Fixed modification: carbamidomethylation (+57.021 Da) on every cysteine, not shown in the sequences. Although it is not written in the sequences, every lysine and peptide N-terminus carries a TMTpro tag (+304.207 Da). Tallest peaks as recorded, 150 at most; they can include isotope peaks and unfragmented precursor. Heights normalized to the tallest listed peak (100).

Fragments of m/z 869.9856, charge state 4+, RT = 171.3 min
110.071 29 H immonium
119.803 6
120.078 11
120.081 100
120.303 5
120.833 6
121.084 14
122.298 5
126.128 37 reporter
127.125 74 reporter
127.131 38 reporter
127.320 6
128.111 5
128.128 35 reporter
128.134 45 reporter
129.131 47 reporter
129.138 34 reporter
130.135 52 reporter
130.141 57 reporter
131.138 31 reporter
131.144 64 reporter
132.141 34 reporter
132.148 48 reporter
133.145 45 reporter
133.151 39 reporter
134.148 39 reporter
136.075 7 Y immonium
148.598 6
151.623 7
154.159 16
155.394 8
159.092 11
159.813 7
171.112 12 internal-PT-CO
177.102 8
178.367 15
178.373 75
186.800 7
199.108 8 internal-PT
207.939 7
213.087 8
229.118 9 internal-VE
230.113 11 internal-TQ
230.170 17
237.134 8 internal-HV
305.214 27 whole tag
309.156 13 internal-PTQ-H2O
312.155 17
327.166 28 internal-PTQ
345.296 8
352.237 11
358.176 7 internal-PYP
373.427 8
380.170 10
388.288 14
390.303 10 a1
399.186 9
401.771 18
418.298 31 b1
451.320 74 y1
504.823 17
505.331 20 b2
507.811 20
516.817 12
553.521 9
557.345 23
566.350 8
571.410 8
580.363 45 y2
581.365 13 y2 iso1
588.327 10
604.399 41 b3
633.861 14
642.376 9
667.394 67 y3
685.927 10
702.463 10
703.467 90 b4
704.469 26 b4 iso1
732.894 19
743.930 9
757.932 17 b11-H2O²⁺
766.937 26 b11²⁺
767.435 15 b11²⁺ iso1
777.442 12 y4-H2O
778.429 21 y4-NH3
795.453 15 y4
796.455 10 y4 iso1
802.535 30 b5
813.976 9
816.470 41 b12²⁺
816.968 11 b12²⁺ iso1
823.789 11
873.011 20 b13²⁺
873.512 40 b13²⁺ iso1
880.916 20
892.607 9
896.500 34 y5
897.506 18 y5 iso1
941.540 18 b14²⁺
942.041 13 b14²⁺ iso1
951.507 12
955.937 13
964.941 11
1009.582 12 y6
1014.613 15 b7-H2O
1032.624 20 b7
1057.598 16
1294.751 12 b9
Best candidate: ISVVVETVYTHVLHPYPTQITQSEK (99%)
Modified residues: only the fixed ones
Share of listed intensity explained: 70%
Bond coverage: 17 of 24
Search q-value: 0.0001
Protein: Dolichyl-diphosphooligosaccharide--protein glycosyltransferase subunit 1 (Rpn1, Q91YQ5)
Residues whose order the peaks leave open: E6-T7, V8-Y9, T10-H11, P15-Q19

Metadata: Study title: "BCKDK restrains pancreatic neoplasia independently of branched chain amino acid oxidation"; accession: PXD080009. Species sampled: Mus musculus. Sample conditions: material: pancreas tissue; extract: phosphopeptide enrichment (Fe-NTA). Proteolytic enzyme: trypsin. The mass spectrometer used was Orbitrap Fusion Lumos, with HCD as the fragmentation method.